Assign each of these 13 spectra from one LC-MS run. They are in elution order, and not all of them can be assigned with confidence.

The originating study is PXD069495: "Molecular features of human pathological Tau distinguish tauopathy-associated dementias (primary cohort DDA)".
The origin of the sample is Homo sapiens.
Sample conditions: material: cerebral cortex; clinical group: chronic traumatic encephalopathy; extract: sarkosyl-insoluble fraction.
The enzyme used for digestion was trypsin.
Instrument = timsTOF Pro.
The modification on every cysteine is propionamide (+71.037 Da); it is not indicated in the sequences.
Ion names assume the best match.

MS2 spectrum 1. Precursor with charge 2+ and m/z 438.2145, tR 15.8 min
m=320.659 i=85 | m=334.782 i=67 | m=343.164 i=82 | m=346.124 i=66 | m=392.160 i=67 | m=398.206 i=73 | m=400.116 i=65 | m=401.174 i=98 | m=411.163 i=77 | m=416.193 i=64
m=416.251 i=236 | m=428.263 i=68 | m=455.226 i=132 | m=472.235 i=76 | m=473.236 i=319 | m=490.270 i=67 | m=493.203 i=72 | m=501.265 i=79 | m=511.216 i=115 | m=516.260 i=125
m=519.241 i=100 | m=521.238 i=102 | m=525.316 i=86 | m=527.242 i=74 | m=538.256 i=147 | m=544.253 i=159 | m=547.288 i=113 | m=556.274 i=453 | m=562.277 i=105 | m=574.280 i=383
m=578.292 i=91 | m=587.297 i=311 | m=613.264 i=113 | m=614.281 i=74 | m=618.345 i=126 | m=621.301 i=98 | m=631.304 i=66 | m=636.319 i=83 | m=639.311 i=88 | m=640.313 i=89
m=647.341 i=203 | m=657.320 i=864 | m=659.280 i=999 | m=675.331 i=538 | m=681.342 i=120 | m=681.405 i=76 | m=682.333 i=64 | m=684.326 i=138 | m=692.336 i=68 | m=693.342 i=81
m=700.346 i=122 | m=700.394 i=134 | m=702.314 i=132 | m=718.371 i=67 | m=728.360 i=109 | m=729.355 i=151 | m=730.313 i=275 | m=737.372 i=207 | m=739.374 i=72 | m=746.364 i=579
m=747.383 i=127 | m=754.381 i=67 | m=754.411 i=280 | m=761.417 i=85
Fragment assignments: nothing assigned
Candidates: no confident match

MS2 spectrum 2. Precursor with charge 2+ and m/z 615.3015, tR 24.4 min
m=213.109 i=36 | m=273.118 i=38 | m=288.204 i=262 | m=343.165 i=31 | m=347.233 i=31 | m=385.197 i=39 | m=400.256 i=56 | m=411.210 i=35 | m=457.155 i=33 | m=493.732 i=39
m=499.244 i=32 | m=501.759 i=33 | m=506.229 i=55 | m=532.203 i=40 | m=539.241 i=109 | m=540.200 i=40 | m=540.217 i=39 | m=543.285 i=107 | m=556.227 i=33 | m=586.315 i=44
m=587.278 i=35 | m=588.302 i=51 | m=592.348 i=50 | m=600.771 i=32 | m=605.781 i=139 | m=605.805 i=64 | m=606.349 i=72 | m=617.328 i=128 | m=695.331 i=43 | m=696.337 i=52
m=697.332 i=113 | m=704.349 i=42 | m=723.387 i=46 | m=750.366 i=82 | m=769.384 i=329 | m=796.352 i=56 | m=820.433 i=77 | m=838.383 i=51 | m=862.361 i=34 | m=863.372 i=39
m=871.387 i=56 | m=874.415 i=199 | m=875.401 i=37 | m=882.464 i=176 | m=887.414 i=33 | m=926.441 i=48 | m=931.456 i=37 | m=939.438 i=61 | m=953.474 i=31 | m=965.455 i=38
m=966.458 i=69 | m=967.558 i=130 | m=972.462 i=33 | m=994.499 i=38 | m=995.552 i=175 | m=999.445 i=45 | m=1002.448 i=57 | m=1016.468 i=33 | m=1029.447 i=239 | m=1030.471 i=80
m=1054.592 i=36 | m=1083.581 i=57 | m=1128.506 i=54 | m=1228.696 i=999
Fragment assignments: nothing assigned
Candidates: unidentified

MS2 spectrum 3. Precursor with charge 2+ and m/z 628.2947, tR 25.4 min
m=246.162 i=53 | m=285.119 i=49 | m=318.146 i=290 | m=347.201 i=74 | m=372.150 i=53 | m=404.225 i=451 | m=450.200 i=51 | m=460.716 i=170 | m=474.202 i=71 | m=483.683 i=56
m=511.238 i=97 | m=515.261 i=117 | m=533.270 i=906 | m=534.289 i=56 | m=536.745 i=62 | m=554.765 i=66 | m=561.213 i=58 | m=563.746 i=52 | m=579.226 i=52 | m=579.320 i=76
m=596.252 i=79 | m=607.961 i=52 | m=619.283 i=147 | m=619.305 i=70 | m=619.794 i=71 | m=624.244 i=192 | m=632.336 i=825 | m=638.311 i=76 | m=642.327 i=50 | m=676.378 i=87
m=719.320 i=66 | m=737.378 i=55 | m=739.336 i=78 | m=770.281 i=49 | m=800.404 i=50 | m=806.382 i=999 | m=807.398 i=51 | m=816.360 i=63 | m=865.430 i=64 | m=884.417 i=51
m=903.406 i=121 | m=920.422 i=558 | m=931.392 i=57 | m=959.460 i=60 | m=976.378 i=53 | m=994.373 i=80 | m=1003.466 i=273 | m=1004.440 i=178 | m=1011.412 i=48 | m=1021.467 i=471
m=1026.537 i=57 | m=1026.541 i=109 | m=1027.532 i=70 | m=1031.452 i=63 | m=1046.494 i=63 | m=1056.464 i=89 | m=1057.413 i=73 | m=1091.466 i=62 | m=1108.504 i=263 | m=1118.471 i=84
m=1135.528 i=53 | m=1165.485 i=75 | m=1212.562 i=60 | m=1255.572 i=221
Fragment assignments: y5 = 638.311 | y6 = 737.378 | y7 = 865.430 | b9-H2O = 1091.466 | precursor-H2O^2+ = 619.283
Candidates:
1) CSEQVQDFTK	low

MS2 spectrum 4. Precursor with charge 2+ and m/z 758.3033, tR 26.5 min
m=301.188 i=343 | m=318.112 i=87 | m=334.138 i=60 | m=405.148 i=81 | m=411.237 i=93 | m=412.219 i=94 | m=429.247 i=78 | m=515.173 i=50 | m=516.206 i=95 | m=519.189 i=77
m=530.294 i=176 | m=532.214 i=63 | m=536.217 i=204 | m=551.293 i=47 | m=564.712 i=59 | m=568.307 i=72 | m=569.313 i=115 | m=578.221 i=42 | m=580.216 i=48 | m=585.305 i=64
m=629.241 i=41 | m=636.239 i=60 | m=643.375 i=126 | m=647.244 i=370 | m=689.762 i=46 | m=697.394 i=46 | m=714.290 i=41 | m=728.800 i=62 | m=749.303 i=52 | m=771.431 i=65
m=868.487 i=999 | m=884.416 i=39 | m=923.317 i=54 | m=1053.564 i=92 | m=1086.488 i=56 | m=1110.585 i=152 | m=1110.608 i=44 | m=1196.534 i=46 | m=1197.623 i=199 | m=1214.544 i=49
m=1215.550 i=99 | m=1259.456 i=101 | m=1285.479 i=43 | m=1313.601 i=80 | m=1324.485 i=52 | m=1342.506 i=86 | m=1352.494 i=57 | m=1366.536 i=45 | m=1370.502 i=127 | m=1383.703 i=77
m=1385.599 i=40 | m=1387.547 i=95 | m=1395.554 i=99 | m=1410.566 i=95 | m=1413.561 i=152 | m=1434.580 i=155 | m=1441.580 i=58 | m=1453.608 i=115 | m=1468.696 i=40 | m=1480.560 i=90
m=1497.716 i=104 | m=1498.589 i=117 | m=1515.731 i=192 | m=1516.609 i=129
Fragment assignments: nothing assigned
Candidates: not identified

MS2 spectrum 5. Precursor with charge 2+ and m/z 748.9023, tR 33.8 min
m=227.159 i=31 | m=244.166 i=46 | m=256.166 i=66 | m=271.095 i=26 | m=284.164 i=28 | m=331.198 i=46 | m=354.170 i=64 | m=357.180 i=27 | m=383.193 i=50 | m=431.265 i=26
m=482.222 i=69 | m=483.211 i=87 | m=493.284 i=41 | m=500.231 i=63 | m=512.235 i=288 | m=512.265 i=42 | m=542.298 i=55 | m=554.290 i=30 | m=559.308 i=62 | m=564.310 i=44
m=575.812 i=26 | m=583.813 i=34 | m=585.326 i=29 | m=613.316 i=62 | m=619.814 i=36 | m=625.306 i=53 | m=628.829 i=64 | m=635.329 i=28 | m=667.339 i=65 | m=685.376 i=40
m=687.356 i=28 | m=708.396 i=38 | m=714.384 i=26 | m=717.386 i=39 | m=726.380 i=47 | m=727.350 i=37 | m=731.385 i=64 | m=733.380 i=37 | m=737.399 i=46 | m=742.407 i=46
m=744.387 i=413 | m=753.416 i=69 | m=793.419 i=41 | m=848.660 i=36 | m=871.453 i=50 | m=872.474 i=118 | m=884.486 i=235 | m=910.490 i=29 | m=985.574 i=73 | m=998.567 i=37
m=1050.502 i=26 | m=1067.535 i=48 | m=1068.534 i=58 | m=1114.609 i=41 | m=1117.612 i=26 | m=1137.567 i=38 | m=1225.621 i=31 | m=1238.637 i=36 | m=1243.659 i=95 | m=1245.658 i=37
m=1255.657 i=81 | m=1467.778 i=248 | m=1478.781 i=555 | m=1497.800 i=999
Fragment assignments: nothing assigned
Candidates: unidentified

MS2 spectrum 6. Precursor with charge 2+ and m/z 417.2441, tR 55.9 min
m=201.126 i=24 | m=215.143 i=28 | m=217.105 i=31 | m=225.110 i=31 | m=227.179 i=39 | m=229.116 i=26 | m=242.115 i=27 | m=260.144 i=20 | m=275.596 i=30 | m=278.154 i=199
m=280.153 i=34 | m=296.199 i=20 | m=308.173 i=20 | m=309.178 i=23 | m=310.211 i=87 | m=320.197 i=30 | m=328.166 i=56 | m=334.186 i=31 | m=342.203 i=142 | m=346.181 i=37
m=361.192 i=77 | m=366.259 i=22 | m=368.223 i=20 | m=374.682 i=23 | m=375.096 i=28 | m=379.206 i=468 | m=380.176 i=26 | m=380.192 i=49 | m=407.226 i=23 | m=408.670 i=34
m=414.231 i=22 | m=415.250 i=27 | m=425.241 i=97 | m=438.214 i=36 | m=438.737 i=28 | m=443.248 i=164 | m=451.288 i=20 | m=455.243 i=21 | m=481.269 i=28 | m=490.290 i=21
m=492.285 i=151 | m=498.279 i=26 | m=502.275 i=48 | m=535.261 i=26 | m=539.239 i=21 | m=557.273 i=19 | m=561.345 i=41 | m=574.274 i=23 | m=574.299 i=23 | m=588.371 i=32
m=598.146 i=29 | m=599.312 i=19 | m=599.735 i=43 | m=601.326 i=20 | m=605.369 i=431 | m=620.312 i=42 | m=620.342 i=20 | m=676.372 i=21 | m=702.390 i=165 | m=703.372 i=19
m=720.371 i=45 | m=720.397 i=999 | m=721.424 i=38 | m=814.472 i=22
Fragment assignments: nothing assigned
Candidates: no peptide assigned

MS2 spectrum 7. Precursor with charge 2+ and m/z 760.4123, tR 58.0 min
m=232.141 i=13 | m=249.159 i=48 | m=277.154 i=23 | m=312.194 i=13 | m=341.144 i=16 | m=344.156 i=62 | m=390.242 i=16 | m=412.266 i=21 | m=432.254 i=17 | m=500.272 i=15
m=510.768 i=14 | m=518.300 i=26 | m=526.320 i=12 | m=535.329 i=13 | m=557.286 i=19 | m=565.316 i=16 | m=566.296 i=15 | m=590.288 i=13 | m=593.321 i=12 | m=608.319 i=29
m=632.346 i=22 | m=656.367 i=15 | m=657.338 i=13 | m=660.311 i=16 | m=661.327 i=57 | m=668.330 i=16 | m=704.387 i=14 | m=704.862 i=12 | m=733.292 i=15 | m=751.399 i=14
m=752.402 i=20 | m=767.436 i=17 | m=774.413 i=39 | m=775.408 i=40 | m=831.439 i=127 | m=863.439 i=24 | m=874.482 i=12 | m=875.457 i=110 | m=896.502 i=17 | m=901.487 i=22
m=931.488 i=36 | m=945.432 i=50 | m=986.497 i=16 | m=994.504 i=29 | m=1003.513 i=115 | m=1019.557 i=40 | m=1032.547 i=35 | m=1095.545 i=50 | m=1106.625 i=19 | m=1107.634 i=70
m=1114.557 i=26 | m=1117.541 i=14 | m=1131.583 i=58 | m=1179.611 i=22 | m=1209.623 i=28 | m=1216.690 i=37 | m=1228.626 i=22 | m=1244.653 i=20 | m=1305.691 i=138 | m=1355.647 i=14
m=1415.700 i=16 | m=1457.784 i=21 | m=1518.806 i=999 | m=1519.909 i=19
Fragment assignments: nothing assigned
Candidates: none found

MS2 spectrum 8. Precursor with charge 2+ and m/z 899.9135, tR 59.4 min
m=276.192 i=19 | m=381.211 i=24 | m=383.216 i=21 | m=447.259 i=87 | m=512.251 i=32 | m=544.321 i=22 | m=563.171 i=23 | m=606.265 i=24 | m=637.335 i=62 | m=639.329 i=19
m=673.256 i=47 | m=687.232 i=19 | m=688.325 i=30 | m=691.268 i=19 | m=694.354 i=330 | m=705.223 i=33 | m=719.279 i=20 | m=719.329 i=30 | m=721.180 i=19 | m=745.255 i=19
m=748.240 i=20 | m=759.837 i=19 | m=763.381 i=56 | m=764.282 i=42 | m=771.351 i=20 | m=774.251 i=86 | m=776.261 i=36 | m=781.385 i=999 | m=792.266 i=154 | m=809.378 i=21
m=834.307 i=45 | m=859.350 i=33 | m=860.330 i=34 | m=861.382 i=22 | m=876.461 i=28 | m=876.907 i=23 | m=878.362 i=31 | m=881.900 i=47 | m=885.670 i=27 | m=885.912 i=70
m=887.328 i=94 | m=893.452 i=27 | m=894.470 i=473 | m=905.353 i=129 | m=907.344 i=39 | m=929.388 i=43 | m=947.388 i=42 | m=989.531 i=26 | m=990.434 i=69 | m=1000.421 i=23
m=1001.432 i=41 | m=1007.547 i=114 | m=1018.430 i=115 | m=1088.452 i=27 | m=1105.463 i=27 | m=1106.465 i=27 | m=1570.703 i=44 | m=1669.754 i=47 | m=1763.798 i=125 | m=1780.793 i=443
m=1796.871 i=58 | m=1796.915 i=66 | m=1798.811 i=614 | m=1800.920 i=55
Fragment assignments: nothing assigned
Candidates: unassigned

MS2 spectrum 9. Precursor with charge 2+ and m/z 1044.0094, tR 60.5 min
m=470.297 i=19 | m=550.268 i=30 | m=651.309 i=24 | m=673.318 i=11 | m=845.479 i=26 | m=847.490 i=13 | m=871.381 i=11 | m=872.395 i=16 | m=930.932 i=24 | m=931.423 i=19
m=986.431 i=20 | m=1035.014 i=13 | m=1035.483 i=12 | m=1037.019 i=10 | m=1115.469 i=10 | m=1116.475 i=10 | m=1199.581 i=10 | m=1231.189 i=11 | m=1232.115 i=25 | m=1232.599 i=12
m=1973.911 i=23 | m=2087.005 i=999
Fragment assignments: nothing assigned
Candidates: no reliable match

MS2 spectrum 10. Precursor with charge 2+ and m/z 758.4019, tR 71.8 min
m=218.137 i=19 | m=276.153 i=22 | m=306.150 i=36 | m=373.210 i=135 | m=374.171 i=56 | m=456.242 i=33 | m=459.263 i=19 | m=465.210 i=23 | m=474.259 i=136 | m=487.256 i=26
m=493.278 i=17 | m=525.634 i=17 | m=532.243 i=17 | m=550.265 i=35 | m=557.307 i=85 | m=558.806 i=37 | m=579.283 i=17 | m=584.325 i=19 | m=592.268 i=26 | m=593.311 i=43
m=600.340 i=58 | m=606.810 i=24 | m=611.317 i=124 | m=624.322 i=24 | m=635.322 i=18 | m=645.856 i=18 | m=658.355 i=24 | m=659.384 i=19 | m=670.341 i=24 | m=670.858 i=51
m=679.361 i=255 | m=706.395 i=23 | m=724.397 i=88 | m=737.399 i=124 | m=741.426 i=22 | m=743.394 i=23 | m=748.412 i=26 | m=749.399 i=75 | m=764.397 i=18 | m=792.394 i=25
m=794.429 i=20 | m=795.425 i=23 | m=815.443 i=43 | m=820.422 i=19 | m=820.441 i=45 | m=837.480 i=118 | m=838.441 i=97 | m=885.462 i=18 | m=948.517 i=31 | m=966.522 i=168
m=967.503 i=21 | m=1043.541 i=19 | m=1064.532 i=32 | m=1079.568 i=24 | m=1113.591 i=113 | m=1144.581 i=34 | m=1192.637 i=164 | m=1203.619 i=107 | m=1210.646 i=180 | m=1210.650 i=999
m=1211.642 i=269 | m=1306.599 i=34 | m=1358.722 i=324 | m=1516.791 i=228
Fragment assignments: nothing assigned
Candidates: none found

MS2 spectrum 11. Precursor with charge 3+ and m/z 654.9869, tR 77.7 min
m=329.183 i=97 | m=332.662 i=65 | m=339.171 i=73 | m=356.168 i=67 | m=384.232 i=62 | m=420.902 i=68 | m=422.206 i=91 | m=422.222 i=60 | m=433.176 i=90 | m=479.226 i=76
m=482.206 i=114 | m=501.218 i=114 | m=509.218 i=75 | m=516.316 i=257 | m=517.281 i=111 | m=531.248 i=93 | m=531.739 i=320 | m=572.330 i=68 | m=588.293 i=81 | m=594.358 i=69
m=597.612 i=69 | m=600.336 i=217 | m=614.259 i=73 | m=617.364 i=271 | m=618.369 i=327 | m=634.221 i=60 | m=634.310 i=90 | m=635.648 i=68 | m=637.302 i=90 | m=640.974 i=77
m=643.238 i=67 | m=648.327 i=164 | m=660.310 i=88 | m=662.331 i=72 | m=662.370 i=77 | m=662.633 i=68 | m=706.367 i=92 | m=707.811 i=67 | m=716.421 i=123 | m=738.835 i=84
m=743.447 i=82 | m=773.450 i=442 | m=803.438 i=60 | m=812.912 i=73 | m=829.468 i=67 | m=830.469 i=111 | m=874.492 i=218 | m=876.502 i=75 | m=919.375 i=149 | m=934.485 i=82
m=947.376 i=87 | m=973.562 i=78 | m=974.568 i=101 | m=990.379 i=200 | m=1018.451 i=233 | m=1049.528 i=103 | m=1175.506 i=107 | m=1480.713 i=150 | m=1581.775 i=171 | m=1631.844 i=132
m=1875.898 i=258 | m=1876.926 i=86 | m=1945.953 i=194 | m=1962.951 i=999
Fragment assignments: y6 = 716.421 | y7 = 803.438 | y8 = 934.485 | y9 = 1049.528
Candidates:
1) SNENLDKIDMSLDDIIK	moderate

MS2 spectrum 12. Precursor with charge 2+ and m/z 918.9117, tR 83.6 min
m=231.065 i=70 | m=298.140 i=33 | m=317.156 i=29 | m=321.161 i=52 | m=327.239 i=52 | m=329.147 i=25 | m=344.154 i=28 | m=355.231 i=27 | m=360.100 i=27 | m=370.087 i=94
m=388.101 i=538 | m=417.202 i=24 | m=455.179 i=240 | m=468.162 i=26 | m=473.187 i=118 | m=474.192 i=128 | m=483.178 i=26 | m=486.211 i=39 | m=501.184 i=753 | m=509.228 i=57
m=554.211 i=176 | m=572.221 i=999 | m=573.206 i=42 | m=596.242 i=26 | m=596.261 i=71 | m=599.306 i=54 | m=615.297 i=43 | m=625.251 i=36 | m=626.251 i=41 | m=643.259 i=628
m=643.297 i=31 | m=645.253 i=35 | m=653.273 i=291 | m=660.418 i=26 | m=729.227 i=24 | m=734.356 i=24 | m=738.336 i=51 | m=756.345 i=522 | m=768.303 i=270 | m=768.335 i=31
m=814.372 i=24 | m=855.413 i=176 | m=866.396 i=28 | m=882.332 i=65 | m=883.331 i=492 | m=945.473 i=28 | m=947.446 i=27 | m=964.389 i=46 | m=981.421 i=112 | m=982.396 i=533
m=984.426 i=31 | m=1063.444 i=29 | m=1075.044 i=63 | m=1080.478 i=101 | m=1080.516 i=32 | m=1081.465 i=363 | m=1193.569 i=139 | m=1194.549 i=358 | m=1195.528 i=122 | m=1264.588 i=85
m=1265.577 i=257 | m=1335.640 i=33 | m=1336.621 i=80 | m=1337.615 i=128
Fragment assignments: nothing assigned
Candidates: unidentified

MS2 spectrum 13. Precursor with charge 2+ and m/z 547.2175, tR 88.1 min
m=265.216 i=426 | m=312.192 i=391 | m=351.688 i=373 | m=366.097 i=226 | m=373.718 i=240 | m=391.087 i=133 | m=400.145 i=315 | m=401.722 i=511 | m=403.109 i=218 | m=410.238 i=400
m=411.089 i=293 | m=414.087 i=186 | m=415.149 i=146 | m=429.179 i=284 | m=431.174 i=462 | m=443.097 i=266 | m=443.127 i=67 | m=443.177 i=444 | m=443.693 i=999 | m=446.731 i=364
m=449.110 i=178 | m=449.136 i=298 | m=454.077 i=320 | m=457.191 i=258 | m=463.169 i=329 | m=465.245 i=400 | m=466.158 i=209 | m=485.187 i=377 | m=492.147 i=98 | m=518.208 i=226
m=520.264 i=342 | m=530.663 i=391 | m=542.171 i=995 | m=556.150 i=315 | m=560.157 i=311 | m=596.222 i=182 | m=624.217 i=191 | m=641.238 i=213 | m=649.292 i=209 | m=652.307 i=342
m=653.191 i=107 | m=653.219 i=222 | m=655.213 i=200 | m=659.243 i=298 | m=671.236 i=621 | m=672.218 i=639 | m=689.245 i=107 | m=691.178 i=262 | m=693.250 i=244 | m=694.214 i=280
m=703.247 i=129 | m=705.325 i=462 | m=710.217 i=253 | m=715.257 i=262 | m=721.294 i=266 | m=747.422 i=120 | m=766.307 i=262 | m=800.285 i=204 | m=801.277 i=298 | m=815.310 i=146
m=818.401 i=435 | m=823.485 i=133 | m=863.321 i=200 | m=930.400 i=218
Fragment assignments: nothing assigned
Candidates: none found